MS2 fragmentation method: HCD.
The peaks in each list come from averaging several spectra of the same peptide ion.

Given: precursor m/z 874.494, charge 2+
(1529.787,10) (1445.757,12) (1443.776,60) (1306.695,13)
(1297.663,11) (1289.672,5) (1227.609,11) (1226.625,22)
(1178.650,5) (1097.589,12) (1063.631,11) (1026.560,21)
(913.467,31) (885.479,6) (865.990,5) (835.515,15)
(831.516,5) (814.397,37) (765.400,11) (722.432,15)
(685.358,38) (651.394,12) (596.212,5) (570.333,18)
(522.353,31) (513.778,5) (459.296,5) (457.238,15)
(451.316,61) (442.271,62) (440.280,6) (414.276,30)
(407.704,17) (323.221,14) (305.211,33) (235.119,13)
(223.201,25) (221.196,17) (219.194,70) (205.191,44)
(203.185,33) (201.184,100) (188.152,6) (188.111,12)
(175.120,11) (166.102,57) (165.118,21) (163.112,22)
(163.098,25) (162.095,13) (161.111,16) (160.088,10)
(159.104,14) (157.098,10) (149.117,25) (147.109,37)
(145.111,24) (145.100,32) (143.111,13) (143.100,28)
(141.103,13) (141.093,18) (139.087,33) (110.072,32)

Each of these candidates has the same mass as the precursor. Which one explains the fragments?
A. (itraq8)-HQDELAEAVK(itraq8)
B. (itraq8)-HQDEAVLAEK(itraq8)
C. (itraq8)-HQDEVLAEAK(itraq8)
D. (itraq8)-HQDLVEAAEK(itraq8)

Selected: C, (itraq8)-HQDEVLAEAK(itraq8). The matched b and y ions number 9 for A, 11 for B, 19 for C and 13 for D.

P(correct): 0.99
Assignments: imm. H = 110.072, tag ion = 305.211, a1 = 414.276, b1 = 442.271, y1 = 451.316, b5++ = 457.238, b6++ = 513.778, y2 = 522.353, b2 = 570.333, y3 = 651.394, b3 = 685.358, y4 = 722.432, b4 = 814.397, y5 = 835.515, precursor-NH3++ = 865.990, a5 = 885.479, b5 = 913.467, b6 = 1026.560, y7 = 1063.631, b7 = 1097.589, y8 = 1178.650, b8 = 1226.625, b8 isotope = 1227.609, y9-NH3 = 1289.672, b9 = 1297.663, y9 = 1306.695